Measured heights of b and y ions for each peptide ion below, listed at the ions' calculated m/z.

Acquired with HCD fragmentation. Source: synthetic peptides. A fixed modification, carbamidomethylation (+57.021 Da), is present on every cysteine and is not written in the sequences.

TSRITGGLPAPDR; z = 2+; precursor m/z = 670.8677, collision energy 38
175.119|100 "y1"
189.087|11 "b2"
290.146|2 "y2"
337.185|2 "b7++"
345.188|25 "b3"
387.199|15 "y3"
393.727|2 "b8++"
442.253|3 "b9++"
458.236|2 "y4"
458.272|1 "b4"
555.289|39 "y5"
559.320|4 "b5"
576.828|8 "y11++"
616.341|4 "b6"
620.344|9 "y12++"
668.373|6 "y6"
673.363|15 "b7"
725.394|11 "y7"
782.416|35 "y8"
786.447|36 "b8"
883.463|61 "y9"
954.537|29 "b10"
996.547|35 "y10"
1166.616|34 "b12"

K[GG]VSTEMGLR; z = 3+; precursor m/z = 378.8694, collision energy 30
175.119|32 "y1"
238.636|3 "y4++"
288.203|11 "y2"
342.214|13 "b2"
345.224|100 "y3"
429.246|11 "b3"
476.265|85 "y4"
530.293|9 "b4"
605.308|28 "y5"
659.336|13 "b5"
706.355|11 "y6"
793.387|7 "y7"

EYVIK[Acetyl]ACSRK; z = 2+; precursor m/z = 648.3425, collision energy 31
147.113|2 "y1"
293.113|70 "b2"
303.214|3 "y2"
390.246|7 "y3"
392.182|37 "b3"
396.213|17 "y6++"
452.755|35 "y7++"
502.289|39 "y8++"
505.266|4 "b4"
550.277|23 "y4"
583.821|12 "y9++"
621.314|77 "y5"
675.371|3 "b5"
791.419|100 "y6"
904.503|83 "y7"
1003.572|35 "y8"
1149.572|2 "b9"

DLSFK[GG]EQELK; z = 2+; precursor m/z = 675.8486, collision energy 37
147.113|53 "y1"
229.118|82 "b2"
260.197|55 "y2"
316.150|27 "b3"
353.182|2 "b5++"
389.239|21 "y3"
444.743|7 "y6++"
517.298|44 "y4"
518.277|20 "y7++"
561.793|7 "y8++"
646.341|94 "y5"
705.357|2 "b5"
834.399|2 "b6"
888.479|100 "y6"
1035.547|50 "y7"
1122.579|72 "y8"

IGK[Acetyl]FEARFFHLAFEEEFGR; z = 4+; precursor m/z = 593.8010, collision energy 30
171.113|3 "b2"
175.119|1 "y1"
232.140|6 "y2"
341.218|6 "b3"
379.209|13 "y3"
425.893|11 "b10+++"
457.206|2 "y7++"
463.587|9 "b11+++"
487.266|17 "b12+++"
508.251|13 "y4"
579.303|4 "b14+++"
585.958|5 "y14+++"
637.294|19 "y5"
638.335|57 "b10++"
677.995|9 "y16+++"
694.877|8 "b11++"
730.396|11 "b12++"
734.697|17 "y17+++"
753.704|100 "y18+++"
766.337|19 "y6"
803.930|5 "b13++"
868.451|3 "b14++"
878.434|2 "y14++"
913.405|34 "y7"
932.973|5 "b15++"
984.442|33 "y8"
1016.489|8 "y16++"
1097.526|7 "y9"
1138.604|5 "b9"

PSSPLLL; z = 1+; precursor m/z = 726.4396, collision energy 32
132.102|2 "y1"
185.092|40 "b2"
245.186|42 "y2"
272.124|59 "b3"
358.270|8 "y3"
369.177|23 "b4"
455.323|100 "y4"
482.261|90 "b5"
542.355|13 "y5"
595.345|54 "b6"

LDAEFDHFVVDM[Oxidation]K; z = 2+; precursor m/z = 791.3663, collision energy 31
147.113|38 "y1"
229.118|42 "b2"
294.148|100 "y2"
300.155|29 "b3"
409.175|28 "y3"
429.198|20 "b4"
446.223|4 "y7++"
508.244|29 "y4"
577.271|12 "y9++"
607.312|12 "y5"
641.792|6 "y10++"
677.311|35 "y11++"
734.824|18 "y12++"
754.380|24 "y6"
828.352|22 "b7"
891.439|16 "y7"
975.421|37 "b8"
1006.466|12 "y8"
1074.489|32 "b9"
1153.535|7 "y9"
1173.557|25 "b10"
1288.584|53 "b11"

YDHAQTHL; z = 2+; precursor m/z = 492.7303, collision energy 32
132.102|4 "y1"
269.161|36 "y2"
279.098|8 "b2"
353.685|100 "y6++"
370.208|15 "y3"
411.199|36 "y7++"
416.156|33 "b3"
427.183|22 "b7++"
487.194|12 "b4"
498.267|10 "y4"
569.304|57 "y5"
615.252|14 "b5"
706.363|23 "y6"
716.300|19 "b6"
821.390|9 "y7"
853.359|5 "b7"

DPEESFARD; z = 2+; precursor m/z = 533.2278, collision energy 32
134.045|62 "y1"
213.087|47 "b2"
342.130|33 "b3"
361.183|25 "y3"
471.172|19 "b4"
475.714|61 "y8++"
508.251|27 "y4"
595.283|84 "y5"
724.326|100 "y6"
853.369|65 "y7"

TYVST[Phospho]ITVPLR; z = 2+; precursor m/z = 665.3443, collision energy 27
175.119|6 "y1"
265.118|92 "b2"
364.187|29 "b3"
385.256|69 "y3"
451.219|5 "b4"
484.324|20 "y4"
533.289|15 "y9++"
585.372|100 "y5"
698.456|17 "y6"
966.502|45 "y8"
1065.570|35 "y9"

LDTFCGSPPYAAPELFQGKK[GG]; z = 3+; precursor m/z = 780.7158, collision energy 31
229.118|13 "b2"
261.156|15 "y1"
330.166|12 "b3"
361.203|1 "y5++"
389.251|5 "y2"
417.745|1 "y6++"
446.272|28 "y3"
477.234|4 "b4"
530.793|73 "y8++"
566.311|9 "y9++"
574.331|14 "y4"
601.830|1 "y10++"
637.265|3 "b5"
721.399|34 "y5"
731.888|4 "y12++"
780.414|100 "y13++"
781.319|7 "b7"
823.930|2 "y14++"
834.483|23 "y6"
852.441|2 "y15++"
878.371|9 "b8"
932.457|4 "y16++"
963.526|11 "y7"
975.424|4 "b9"
1060.579|74 "y8"
1131.616|11 "y9"
1138.487|7 "b10"
1202.653|7 "y10"
1209.525|6 "b11"
1280.562|7 "b12"
1462.769|4 "y12"
1559.822|2 "y13"

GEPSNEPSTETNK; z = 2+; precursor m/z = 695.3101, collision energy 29
147.113|1 "y1"
187.071|4 "b2"
362.203|3 "y3"
602.278|100 "y11++"
614.242|4 "b6"
679.326|1 "y6"
776.378|34 "y7"
905.421|6 "y8"
1019.464|8 "y9"
1106.496|7 "y10"
1203.549|7 "y11"